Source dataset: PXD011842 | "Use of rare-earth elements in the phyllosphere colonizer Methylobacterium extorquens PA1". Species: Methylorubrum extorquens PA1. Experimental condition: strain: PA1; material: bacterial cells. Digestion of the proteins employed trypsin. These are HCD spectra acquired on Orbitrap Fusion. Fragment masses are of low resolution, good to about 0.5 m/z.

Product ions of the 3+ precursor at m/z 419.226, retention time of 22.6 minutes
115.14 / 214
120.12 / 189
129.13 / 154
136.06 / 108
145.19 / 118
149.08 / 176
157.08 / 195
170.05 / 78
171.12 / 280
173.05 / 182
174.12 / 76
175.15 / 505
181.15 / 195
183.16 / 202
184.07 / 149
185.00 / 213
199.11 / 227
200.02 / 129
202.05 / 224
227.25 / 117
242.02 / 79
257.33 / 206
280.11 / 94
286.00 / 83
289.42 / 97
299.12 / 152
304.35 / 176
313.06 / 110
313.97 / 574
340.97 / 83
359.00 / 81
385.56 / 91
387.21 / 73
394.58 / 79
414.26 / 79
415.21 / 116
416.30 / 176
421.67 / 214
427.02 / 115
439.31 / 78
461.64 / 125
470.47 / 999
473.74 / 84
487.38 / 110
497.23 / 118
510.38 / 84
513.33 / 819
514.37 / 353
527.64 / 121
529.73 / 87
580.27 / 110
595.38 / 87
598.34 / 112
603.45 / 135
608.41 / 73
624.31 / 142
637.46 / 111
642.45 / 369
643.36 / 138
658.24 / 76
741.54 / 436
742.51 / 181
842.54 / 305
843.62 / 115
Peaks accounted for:
mz,ion
115.14,b2
157.08,y1-H2O
175.15,y1
202.05,b3
257.33,y4++
313.97,y8+++
414.26,b5
416.30,y3
470.47,y8++
497.23,b6-H2O
513.33,y4
514.37,y4 isotope
642.45,y5
643.36,y5 isotope
741.54,y6
742.51,y6 isotope
842.54,y7
843.62,y7 isotope
Best match: GGSDPTVEPLKR
Estimated probability: 0.99
Lower-ranked matches: none close
Mods: none | Chemical formula: C53H90N16O19 | Share of listed intensity explained: 51% | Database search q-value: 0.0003 | Observed mass: 1254.656 Da | Residues whose order the peaks leave open: L10-K11